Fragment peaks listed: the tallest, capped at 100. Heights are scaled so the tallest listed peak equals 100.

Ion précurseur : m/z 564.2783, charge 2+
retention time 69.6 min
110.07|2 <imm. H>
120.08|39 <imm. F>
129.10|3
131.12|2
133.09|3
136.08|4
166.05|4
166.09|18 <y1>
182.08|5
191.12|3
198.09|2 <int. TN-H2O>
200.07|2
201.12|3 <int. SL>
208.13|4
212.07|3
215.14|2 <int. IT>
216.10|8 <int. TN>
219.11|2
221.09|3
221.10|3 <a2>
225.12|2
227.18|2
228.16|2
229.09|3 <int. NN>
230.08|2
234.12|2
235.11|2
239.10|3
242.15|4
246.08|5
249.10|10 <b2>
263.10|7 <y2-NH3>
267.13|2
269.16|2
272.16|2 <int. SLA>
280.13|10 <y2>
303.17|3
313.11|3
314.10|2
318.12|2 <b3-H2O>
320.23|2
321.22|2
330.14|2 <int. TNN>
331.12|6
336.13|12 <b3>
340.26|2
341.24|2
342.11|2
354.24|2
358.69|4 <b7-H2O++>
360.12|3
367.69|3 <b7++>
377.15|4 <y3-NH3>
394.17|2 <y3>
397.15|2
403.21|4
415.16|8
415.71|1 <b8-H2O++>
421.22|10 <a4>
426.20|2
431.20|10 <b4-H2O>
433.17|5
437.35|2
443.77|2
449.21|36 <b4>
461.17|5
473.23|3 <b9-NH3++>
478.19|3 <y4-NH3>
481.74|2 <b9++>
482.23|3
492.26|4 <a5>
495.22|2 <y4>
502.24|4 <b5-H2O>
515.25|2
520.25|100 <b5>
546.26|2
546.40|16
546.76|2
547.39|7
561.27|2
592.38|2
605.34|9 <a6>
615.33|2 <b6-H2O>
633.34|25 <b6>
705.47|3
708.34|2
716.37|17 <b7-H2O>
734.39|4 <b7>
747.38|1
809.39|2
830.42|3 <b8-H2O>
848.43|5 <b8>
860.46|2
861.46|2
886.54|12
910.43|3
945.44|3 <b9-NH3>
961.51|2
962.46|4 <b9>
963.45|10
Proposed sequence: [Gln->pyro-Glu]-QHSLAITNNF [99%]
Molecular formula: C50H74N14O16; Theoretical neutral mass: 1126.5407 Da; Error: +1.2 ppm; Intensity explained: 66%; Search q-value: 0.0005; Protein match: Dedicator of cytokinesis protein 10 (DOCK10, Q96BY6); Observed mass: 1126.542 Da; Residues whose order the peaks leave open: Q1-H2

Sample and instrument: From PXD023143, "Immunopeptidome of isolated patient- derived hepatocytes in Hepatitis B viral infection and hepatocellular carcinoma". This one is from Homo sapiens. Sample conditions: extract: HLA-I bound peptides (immunoprecipitation). Digestion protocol: none (no protease). Setup: Orbitrap Fusion Lumos, HCD.